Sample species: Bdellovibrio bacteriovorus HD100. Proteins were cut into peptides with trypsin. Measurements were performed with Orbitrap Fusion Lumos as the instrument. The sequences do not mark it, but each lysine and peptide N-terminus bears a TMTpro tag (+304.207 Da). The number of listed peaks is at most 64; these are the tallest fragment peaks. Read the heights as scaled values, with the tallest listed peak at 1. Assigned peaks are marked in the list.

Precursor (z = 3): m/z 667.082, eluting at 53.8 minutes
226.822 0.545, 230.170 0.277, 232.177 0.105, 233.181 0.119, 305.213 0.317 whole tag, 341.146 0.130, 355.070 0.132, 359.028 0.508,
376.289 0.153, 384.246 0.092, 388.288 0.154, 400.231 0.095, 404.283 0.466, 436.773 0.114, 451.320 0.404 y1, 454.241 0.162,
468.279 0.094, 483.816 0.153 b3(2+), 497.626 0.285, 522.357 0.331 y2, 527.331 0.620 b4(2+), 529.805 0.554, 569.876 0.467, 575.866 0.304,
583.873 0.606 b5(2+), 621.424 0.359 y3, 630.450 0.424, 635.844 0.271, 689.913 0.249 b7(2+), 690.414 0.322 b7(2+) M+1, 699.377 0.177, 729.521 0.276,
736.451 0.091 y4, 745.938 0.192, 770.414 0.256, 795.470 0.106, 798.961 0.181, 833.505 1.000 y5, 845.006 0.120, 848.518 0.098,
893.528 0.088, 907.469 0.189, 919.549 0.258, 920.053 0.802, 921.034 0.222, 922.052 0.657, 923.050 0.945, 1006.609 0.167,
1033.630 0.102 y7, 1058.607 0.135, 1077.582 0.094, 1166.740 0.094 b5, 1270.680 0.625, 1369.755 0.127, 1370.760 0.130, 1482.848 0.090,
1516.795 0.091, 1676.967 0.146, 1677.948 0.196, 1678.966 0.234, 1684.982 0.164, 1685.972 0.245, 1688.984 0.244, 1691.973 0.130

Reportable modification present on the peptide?
Modifications to report: none.

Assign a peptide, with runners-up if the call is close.
TKQSLPDVAK
Conf.: very high, 99%

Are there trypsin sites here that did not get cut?
Cleavage was missed after K2, for a total of 1.